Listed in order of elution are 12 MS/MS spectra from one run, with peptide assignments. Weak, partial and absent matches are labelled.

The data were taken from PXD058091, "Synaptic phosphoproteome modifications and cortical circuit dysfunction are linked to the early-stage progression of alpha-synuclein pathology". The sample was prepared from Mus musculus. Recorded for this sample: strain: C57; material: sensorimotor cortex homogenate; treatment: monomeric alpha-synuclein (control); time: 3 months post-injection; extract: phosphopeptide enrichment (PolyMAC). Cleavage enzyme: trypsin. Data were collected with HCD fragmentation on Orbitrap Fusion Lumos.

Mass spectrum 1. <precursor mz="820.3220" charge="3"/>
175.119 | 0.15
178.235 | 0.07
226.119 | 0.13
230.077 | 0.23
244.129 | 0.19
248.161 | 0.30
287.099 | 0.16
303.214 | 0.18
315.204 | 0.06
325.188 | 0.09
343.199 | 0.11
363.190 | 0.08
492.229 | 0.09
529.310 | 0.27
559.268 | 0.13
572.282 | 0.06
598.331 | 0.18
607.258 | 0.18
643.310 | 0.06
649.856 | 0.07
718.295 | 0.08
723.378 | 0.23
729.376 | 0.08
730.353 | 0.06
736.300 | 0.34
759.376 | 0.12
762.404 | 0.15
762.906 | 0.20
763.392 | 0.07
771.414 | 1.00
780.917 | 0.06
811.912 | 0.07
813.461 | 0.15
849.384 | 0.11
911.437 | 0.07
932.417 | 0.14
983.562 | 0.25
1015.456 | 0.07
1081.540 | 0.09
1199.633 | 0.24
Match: NDGVKESS(+79.97)ESTNTT(+79.97)IEDEDTK - long shot / NDGVKES(+79.97)SESTNTT(+79.97)IEDEDTK - long shot / NDGVKESSES(+79.97)TNTT(+79.97)IEDEDTK - long shot / NDGVKESS(+79.97)ES(+79.97)TNTTIEDEDTK - long shot
Same sequence; the site is what is uncertain.
Peak assignments, assuming the first: 230.077: b2 | 248.161: y2 | 287.099: b3 | 363.190: y3 | 492.229: y4 | 607.258: y5 | 643.310: b6 | 718.295: y6-18 | 736.300: y6 | 849.384: y7 | 932.417: y8-98

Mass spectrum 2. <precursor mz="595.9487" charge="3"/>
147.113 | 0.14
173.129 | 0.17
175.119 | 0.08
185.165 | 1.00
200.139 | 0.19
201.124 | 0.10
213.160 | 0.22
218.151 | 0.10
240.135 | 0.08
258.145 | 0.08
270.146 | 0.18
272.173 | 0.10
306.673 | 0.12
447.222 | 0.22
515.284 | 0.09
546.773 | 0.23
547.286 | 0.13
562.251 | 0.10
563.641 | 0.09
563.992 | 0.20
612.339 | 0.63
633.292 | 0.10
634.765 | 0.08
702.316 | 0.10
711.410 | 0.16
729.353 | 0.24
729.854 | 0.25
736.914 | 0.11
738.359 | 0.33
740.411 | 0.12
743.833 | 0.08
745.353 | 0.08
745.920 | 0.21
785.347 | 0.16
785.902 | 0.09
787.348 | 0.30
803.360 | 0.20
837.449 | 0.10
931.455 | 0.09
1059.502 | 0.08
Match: VISSIEQKTS(+79.97)ADGNEK - very likely / VISSIEQKT(+79.97)SADGNEK - long shot
Same sequence; the site is what is uncertain.
Molecular formula: C70H121N20O32P; Precursor mass error: +2.8 ppm; Stretches of unproven order: V1-I2, S4-S10, G13-E15
Peak assignments, assuming the first: 147.113: y1 | 173.129: internal IS-28 | 185.165: a2 | 201.124: internal IS | 213.160: b2 | 258.145: y2-18 | 447.222: y4 | 562.251: y5 | 633.292: y6 | 634.765: y11-18^2+ | 702.316: y7-98 | 738.359: y14-98^2+ | 743.833: y13^2+ | 787.348: y14^2+ | 803.360: y8-98 | 931.455: y9-98 | 1059.502: y10-98

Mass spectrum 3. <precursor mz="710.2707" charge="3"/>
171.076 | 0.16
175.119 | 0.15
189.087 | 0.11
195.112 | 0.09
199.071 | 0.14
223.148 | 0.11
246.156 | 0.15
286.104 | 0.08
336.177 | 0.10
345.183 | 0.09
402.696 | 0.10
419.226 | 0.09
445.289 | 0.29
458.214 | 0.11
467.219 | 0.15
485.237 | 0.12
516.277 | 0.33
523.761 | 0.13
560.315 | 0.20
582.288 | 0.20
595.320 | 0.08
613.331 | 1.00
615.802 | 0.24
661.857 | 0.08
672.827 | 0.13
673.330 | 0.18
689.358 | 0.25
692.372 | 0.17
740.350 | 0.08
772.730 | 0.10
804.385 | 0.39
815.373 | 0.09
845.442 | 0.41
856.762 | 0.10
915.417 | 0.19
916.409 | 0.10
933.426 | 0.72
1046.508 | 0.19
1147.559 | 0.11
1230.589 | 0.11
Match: ES(+79.97)SDSTNT(+79.97)TIEDEDAKAR - toss-up / ESSDS(+79.97)TNT(+79.97)TIEDEDAKAR - long shot / ESS(+79.97)DSTNT(+79.97)TIEDEDAKAR - long shot / ESSDST(+79.97)NT(+79.97)TIEDEDAKAR - long shot
Same sequence; the site is what is uncertain.
Peak assignments, assuming the first: 171.076: internal ST-18 | 175.119: y1 | 189.087: internal ST | 199.071: b2-98 | 223.148: y4^2+ | 246.156: y2 | 286.104: b3-98 | 336.177: y6-18^2+ | 345.183: y6^2+ | 402.696: y7^2+ | 445.289: y4 | 458.214: y8-18^2+ | 467.219: y8^2+ | 523.761: y9^2+ | 560.315: y5 | 615.802: y11-98^2+ | 672.827: y12-98^2+ | 673.330: y12-98^2+ 13C | 689.358: y6 | 804.385: y7 | 915.417: y8-18 | 916.409: y8-17 | 933.426: y8 | 1046.508: y9 | 1147.559: y10 | 1230.589: y11-98

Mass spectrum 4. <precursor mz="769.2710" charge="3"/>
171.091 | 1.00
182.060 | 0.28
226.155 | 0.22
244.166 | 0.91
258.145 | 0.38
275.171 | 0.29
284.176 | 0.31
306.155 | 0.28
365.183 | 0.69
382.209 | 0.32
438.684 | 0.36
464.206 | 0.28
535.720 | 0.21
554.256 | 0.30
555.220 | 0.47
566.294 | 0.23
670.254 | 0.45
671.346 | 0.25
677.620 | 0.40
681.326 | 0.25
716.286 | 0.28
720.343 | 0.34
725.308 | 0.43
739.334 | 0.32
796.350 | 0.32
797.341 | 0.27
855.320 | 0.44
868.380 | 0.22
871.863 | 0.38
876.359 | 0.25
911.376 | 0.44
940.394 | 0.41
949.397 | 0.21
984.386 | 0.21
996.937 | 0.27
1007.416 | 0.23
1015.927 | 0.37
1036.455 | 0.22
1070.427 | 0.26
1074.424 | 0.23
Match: KSLDS(+79.97)DES(+79.97)EDEDDDYQQK - toss-up / KS(+79.97)LDSDES(+79.97)EDEDDDYQQK - long shot / KS(+79.97)LDS(+79.97)DESEDEDDDYQQK - long shot
Same sequence; the site is what is uncertain.
Peak assignments, assuming the first: 258.145: y2-17 | 275.171: y2 | 566.294: y4 | 681.326: y5 | 796.350: y6 | 855.320: b7 | 911.376: y7

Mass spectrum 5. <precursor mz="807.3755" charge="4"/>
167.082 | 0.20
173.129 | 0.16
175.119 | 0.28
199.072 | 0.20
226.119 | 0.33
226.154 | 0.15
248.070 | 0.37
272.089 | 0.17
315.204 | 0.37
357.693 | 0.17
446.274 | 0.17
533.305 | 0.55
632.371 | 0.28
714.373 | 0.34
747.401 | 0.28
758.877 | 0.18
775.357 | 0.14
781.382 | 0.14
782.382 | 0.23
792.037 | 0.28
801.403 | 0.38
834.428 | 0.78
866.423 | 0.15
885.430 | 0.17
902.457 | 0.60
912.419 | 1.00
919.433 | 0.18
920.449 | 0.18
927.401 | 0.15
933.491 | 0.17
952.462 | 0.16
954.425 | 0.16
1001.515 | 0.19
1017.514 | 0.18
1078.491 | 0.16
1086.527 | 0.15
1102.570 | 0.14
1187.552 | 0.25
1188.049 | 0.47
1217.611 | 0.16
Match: KPGNNEGSGAPS(+79.97)PLSKSS(+79.97)PATTVTSPNSTPAK - toss-up / KPGNNEGSGAPS(+79.97)PLSKS(+79.97)SPATTVTSPNSTPAK - long shot / KPGNNEGSGAPS(+79.97)PLS(+79.97)KSSPATTVTSPNSTPAK - long shot / KPGNNEGSGAPSPLSKS(+79.97)S(+79.97)PATTVTSPNSTPAK - long shot
Same sequence; the site is what is uncertain.
Peak assignments, assuming the first: 226.119: internal GAP | 226.154: b2 | 315.204: y3 | 357.693: y7^2+ | 714.373: y7 | 801.403: y8 | 885.430: y9-17 | 902.457: y9 | 912.419: b10 | 1001.515: y10 | 1078.491: b12-98 | 1102.570: y11

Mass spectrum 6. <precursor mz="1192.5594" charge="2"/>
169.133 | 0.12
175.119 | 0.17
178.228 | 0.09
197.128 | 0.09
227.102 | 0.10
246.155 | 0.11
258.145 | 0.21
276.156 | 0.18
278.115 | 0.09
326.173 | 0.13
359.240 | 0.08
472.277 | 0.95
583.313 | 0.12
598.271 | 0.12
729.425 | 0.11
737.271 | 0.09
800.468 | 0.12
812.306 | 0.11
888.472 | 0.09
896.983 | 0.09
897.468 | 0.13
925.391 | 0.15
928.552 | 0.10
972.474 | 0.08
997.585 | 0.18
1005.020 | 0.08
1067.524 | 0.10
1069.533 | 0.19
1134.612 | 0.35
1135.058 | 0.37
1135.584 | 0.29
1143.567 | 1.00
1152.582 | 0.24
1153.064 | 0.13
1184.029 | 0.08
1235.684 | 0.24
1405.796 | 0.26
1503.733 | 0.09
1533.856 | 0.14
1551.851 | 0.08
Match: YNTDC(+57.02)VQGLTHS(+79.97)KAQEILAR - very likely / YNTDC(+57.02)VQGLT(+79.97)HSKAQEILAR - long shot
Same sequence; the site is what is uncertain.
Molecular formula: C97H159N30O36PS; Precursor mass error: +2.1 ppm; Stretches of unproven order: Y1-N2, T3-S12, Q15-I17
Peak assignments, assuming the first: 175.119: y1 | 246.155: y2 | 278.115: b2 | 359.240: y3 | 729.425: y6 | 800.468: y7 | 896.983: y16-98^2+ | 928.552: y8 | 997.585: y9-98 | 1005.020: y18-98^2+ | 1143.567: parent-98^2+ | 1184.029: parent-17^2+ | 1235.684: y11-98 | 1405.796: y13-98 | 1533.856: y14-98

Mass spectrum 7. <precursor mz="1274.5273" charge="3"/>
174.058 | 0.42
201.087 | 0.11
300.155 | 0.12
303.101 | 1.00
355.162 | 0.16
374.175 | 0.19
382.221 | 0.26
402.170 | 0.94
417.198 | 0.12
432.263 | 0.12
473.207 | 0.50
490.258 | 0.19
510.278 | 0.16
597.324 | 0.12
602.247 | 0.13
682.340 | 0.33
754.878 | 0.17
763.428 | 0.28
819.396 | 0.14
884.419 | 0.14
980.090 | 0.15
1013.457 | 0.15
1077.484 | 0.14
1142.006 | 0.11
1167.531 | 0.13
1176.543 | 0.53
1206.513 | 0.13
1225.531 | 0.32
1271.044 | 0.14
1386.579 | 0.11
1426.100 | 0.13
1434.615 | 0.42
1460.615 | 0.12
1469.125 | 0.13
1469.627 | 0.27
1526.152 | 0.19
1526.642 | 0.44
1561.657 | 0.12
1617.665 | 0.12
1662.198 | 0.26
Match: (+42.01)-MEVAEANS(+79.97)PTEEEEEEEEEGEETISEPRPHTR - near certain
Molecular formula: C151H234N41O71PS; Precursor mass error: +4.8 ppm; Stretches of unproven order: A6-S8, P9-E11, G20-E22, T23-I24, S25-E26, P27-R28, P29-R32
Peak assignments: 174.058: b1 | 201.087: internal AE | 300.155: internal EVA | 303.101: b2 | 374.175: a3 | 382.221: y6^2+ | 402.170: b3 | 473.207: b4 | 490.258: y8^2+ | 510.278: y4 | 597.324: y10^2+ | 602.247: b5 | 754.878: y13^2+ | 763.428: y6 | 819.396: y14^2+ | 1077.484: y18^2+ | 1142.006: y19^2+ | 1271.044: y21^2+ | 1426.100: y24-17^2+ | 1434.615: y24^2+ | 1469.125: y25-98^2+ | 1469.627: y25-98^2+ 13C | 1526.152: y26-98^2+ | 1526.642: y26-98^2+ 13C | 1561.657: y27-98^2+

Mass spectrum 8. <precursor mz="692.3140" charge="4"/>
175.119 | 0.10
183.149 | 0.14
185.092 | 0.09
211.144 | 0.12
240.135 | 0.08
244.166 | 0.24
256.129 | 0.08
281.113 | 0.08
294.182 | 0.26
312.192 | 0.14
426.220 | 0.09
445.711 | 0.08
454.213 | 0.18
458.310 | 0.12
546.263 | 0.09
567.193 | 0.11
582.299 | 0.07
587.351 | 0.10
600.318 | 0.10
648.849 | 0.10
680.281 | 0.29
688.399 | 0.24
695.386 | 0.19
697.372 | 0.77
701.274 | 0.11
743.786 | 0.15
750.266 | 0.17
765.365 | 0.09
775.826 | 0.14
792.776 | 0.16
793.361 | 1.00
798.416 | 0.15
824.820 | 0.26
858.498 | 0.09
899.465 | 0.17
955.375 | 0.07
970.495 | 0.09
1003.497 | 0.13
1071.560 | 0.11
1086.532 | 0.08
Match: GYFEDRRPS(+79.97)ANC(+57.02)DPYAVTEAIVR - very likely
Molecular formula: C116H177N34O41PS; Precursor mass error: +0.0 ppm; Stretches of unproven order: G1-D13, P14-Y15, A16-V17, A20-V22
Peak assignments: 175.119: y1 | 294.182: y5^2+ | 454.213: b7-17^2+ | 458.310: y4 | 587.351: y5 | 688.399: y6 | 775.826: b13-98^2+ | 824.820: b13^2+ | 858.498: y8 | 1086.532: y19-98^2+

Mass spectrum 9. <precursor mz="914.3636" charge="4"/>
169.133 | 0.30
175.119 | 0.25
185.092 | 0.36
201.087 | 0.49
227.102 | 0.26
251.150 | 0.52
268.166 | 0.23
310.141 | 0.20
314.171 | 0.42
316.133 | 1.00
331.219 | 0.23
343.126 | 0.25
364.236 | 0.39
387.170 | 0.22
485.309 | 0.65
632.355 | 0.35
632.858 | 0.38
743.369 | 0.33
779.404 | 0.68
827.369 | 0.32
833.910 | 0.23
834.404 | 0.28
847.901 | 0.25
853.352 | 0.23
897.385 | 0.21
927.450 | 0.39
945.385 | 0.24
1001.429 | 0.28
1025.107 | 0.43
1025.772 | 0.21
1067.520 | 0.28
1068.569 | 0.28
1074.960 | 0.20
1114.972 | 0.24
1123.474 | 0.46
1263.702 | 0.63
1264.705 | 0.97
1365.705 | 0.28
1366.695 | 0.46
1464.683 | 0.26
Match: (+42.01)-AAMAPGGGGS(+79.97)GSGVNPFLS(+79.97)DSDEDDDEVAATEDRR - long shot / (+42.01)-AAMAPGGGGSGS(+79.97)GVNPFLS(+79.97)DSDEDDDEVAATEDRR - long shot / (+42.01)-AAMAPGGGGS(+79.97)GSGVNPFLSDS(+79.97)DEDDDEVAATEDRR - long shot / (+42.01)-AAMAPGGGGSGSGVNPFLS(+79.97)DS(+79.97)DEDDDEVAATEDRR - long shot
Same sequence; the site is what is uncertain.
Peak assignments, assuming the first: 175.119: y1 | 185.092: b2 | 316.133: b3 | 331.219: y2 | 387.170: b4

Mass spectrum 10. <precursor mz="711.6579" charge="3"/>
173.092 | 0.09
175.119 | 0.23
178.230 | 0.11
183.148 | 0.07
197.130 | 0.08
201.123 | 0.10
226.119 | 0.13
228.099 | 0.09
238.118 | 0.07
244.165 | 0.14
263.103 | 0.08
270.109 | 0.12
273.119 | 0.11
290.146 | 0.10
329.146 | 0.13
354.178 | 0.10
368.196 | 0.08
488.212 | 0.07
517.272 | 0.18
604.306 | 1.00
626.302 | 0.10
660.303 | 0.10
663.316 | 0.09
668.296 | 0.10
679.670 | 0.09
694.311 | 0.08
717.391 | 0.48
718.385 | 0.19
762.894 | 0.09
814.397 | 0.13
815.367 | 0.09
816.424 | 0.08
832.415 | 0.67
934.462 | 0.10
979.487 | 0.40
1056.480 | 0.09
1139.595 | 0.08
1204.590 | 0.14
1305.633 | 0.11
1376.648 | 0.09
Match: GTGGVDTAATGS(+79.97)VFDISNLDR - very likely / GTGGVDTAAT(+79.97)GSVFDISNLDR - long shot
Same sequence; the site is what is uncertain.
Molecular formula: C85H138N25O37P; Precursor mass error: +4.5 ppm; Stretches of unproven order: G1-G4, V5-V13, N18-L19
Peak assignments, assuming the first: 173.092: internal TA | 175.119: y1 | 201.123: internal IS | 263.103: internal FD | 273.119: b4 | 290.146: y2 | 329.146: internal GGVD | 354.178: b5-18 | 517.272: y4 | 604.306: y5 | 717.391: y6 | 814.397: y7-18 | 815.367: y15-17^2+ | 832.415: y7 | 979.487: y8 | 1204.590: y11-98 | 1305.633: y12-98

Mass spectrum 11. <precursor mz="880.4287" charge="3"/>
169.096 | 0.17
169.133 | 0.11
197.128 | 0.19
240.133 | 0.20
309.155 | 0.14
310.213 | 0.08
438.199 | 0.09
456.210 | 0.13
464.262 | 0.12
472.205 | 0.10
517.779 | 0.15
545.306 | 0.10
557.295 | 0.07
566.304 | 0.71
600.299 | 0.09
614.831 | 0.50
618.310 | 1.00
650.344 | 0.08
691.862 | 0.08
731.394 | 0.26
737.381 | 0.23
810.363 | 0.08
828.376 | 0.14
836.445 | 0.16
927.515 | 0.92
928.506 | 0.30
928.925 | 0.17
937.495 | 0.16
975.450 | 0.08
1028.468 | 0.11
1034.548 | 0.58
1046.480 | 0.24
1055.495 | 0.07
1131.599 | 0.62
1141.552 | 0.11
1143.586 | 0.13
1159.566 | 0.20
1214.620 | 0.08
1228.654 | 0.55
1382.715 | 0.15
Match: GSGS(+79.97)VDETLFALPAASEPVIPSSAEK - toss-up / GS(+79.97)GSVDETLFALPAASEPVIPSSAEK - long shot / GSGSVDET(+79.97)LFALPAASEPVIPSSAEK - long shot
Same sequence; the site is what is uncertain.
Peak assignments, assuming the first: 240.133: internal PAA | 310.213: internal PVI | 456.210: internal PAASE | 464.262: y9^2+ | 472.205: internal PSSAE | 600.299: y6-18 | 618.310: y6 | 691.862: y14^2+ | 731.394: y7 | 828.376: b9-98 | 927.515: y9 | 975.450: b10-98 | 1046.480: b11-98 | 1143.586: y11 | 1159.566: b12-98 | 1214.620: y12 | 1382.715: y14

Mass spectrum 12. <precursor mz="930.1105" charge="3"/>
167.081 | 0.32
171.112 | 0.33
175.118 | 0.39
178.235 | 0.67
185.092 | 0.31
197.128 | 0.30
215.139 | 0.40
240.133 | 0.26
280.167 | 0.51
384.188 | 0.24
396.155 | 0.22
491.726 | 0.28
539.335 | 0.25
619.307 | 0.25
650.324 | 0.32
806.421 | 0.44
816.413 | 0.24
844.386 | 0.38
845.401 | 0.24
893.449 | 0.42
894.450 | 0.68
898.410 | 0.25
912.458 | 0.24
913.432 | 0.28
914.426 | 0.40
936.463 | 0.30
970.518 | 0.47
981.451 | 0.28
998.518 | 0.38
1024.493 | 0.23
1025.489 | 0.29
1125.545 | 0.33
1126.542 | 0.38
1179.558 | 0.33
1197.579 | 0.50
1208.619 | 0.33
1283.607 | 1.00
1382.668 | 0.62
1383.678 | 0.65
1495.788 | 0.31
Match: LTT(+79.97)PTYGDLNHLVSATMSGVTTC(+57.02)LR - toss-up / LTTPTY(+79.97)GDLNHLVSATMSGVTTC(+57.02)LR - long shot / LTTPT(+79.97)YGDLNHLVSATMSGVTTC(+57.02)LR - long shot
Same sequence; the site is what is uncertain.
Peak assignments, assuming the first: 175.118: y1 | 197.128: b2-18 | 215.139: b2 | 396.155: b3 | 650.324: y5 | 806.421: y7 | 893.449: y8 | 1024.493: y9 | 1025.489: y9 13C | 1125.545: y10 | 1126.542: y10 13C | 1179.558: y11-17 | 1283.607: y12 | 1382.668: y13 | 1383.678: y13 13C | 1495.788: y14